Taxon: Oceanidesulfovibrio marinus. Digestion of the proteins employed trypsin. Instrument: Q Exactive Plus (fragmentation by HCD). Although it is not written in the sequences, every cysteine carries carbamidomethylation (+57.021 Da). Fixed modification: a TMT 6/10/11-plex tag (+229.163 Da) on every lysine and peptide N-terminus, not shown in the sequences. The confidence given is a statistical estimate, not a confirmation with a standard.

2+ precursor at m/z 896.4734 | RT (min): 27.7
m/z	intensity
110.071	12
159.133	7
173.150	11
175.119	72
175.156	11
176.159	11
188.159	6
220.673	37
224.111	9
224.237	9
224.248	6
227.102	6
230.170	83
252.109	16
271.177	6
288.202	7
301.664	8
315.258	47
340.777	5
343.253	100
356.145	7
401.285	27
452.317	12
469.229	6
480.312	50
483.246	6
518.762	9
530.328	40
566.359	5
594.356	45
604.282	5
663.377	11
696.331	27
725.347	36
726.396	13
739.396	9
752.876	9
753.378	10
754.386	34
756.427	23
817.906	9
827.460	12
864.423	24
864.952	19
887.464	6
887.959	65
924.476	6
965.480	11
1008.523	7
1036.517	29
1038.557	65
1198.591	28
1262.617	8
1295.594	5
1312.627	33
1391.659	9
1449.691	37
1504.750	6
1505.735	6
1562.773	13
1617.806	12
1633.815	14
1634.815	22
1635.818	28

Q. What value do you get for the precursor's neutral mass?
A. Multiplying (m/z − 1.00728) by 2 gives a neutral mass of 1790.932 Da.

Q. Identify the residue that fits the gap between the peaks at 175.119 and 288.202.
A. Gap 113.083: leucine or isoleucine (L/I), residue mass 113.084.

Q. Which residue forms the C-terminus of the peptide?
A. Arginine, written R.

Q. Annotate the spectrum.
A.
y1: 175.119
y2: 288.202
y3: 401.285
y4: 530.328
y6: 756.427
y7: 827.460
y9: 1038.557
y10: 1198.591
y11: 1312.627
y12: 1449.691
y12^2+: 725.347
b1: 343.253
b2: 480.312
b3: 594.356
b4: 754.386
b6: 965.480
b6^2+: 483.246
b7: 1036.517
b7^2+: 518.762
b9: 1262.617
b10: 1391.659
b10^2+: 696.331
b11: 1504.750
b11^2+: 752.876
b12: 1617.806
y2-NH3: 271.177
y6-NH3: 739.396
y8-NH3: 924.476
y11-NH3: 1295.594
a1: 315.258
a2: 452.317
a3: 566.359
a7: 1008.523
precursor-H2O^2+: 887.464
precursor-NH3^2+: 887.959
HN-CO internal: 224.111
PE internal: 227.102
HN internal: 252.109
PEE internal: 356.145
PEEL internal: 469.229
H immonium: 110.071
whole tag: 230.170
b11^2+ isotope: 753.378

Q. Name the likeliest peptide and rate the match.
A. LHNCPNAPEELLR
ID confidence: secure
Also possible: n/a

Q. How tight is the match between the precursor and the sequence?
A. Computed m/z 896.4723, giving +1.2 ppm error.

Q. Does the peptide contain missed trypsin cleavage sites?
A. Zero missed sites.